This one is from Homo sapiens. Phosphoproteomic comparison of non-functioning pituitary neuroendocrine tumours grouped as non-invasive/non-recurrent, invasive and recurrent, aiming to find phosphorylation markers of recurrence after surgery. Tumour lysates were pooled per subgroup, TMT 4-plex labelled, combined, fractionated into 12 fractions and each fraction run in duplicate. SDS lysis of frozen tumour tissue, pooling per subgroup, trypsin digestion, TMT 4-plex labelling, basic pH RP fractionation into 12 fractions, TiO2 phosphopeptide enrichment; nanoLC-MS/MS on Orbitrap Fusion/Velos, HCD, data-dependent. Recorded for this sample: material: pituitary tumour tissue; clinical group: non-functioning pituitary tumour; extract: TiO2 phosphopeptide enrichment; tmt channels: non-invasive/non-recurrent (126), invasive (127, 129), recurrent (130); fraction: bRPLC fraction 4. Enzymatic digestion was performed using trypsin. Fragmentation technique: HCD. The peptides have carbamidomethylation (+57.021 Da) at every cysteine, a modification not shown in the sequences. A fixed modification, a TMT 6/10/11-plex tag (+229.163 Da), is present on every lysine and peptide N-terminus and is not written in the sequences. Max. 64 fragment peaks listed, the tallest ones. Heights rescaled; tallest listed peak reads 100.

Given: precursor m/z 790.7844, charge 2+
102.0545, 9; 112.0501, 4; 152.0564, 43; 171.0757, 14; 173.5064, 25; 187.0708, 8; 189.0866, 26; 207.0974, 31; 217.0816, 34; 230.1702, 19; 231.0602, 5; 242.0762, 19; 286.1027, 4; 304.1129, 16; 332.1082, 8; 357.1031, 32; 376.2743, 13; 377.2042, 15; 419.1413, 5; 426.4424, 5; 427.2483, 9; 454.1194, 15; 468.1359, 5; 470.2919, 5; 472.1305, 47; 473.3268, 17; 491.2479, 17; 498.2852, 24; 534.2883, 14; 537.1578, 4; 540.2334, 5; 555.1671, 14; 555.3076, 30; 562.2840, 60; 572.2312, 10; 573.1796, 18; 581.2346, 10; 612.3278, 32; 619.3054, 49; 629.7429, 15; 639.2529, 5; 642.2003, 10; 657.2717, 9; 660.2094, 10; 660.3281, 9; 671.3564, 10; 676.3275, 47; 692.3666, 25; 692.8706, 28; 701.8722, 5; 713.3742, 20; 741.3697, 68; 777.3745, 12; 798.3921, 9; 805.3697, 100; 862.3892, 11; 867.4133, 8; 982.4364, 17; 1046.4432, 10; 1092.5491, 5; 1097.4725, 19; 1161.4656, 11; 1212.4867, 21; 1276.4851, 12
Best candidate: M[Oxidation]GGAGGEGS[Phospho]DDDTS
Confidence: 0.99
Chemical formula: C53[13C]4H91N15[15N]O32PS
Theoretical neutral mass: 1579.5548 Da
Mass error: -0.4 ppm
Cleavages seen: 8 of 13
Protein: START domain-containing protein 10 (STARD10, Q9Y365)
Protein positions: 276-289
Taxon: Homo sapiens
Neutral mass: 1579.554 Da
Stretches of unproven order: S9-D12, T13-S14
Fragment ions: {"102.0545": "Imm-E", "189.0866": "y2-H2O", "207.0974": "y2", "230.1702": "tag ion", "304.1129": "y3-H2O", "332.1082": "int(DDT)", "377.2042": "b1", "419.1413": "y4-H2O", "427.2483": "b3-CH4SO", "491.2479": "b3", "498.2852": "b4-CH4SO", "534.2883": "a4", "555.3076": "b5-CH4SO", "562.2840": "b4", "612.3278": "b6-CH4SO", "619.3054": "b5", "676.3275": "b6", "741.3697": "b7-CH4SO", "777.3745": "a7", "798.3921": "b8-CH4SO", "805.3697": "b7", "862.3892": "b8", "1046.4432": "b10-H3PO4", "1161.4656": "b11-H3PO4", "1276.4851": "b12-H3PO4"}